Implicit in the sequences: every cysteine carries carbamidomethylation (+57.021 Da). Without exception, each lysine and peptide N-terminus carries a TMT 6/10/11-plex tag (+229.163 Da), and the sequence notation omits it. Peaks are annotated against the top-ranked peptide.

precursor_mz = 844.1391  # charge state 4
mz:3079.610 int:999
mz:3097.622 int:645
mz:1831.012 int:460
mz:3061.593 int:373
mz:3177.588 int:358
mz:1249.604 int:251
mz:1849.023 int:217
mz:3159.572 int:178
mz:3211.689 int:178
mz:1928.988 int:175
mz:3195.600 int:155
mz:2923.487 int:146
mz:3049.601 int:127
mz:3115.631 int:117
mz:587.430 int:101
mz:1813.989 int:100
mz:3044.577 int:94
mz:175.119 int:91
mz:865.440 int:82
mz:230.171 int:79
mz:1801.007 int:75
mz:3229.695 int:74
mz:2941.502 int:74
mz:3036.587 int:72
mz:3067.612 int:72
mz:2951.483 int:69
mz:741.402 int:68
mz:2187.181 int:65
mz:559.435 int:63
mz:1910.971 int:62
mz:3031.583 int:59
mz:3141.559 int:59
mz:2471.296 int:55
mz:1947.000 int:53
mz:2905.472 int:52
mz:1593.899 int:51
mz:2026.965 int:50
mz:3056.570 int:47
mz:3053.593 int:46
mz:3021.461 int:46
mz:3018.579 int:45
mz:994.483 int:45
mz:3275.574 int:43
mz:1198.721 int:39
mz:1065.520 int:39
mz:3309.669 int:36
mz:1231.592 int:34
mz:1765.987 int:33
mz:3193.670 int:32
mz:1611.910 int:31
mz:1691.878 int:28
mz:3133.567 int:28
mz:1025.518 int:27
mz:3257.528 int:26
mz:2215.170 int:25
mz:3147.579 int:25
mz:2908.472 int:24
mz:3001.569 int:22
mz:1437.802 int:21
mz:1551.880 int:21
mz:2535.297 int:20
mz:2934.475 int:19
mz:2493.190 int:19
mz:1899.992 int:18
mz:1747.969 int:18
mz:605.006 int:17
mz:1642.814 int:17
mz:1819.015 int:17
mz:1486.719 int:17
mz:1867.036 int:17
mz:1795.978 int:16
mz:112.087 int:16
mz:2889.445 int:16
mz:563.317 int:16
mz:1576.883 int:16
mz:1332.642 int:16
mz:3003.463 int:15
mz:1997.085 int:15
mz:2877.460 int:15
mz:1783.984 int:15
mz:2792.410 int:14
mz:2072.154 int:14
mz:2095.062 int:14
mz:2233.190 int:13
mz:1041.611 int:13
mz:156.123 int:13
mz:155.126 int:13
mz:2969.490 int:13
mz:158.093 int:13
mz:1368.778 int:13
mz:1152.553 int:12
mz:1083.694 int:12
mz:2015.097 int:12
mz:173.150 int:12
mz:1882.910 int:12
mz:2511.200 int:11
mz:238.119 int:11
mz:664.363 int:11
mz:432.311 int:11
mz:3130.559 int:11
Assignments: 112.087 [immonium R-NH3] | 158.093 [y1-NH3] | 175.119 [y1] | 230.171 [tag ion] | 559.435 [a1] | 563.317 [y5] | 587.430 [b1] | 664.363 [y6] | 865.440 [y9] | 994.483 [y10] | 1041.611 [b7-H3PO4] | 1065.520 [y11] | 1152.553 [y12] | 1231.592 [y13-H2O] | 1249.604 [y13] | 1332.642 [y14-H3PO4] | 1368.778 [b10-H3PO4] | 1486.719 [y16-H3PO4] | 1642.814 [y17-H3PO4] | 1691.878 [b12-H3PO4] | 2026.965 [b15-H3PO4]
Shortlist:
1) KPSGGSS(+79.97)RGNS(+79.97)RPGT(+79.97)PSAEGGSTSSTLR, tentative
2) KPSGGS(+79.97)SRGNS(+79.97)RPGT(+79.97)PSAEGGSTSSTLR, tentative
The fragments leave the site open.
Protein: General transcription factor IIF subunit 1 (GTF2F1, P35269)
Protein positions: 375-402
Neutral mass: 3372.527 Da

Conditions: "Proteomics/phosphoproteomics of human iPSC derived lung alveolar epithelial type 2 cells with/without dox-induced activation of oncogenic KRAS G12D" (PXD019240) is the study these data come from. The sample was sourced from Homo sapiens. Sample conditions: strain: iPSC line with NKX2-1 GFP and SFTPC tdTomato reporters; material: iPSC-derived alveolar epithelial type 2 cells; genotype: doxycycline-inducible KRAS G12D in AAVS1; extract: phosphopeptide enrichment; tmt mix: doxycycline vs vehicle. Digestion: trypsin. The mass spectrometer used for acquisition was Q Exactive HF-X. Multiply charged fragments may be listed at their singly charged m/z, since the data were charge-deconvoluted.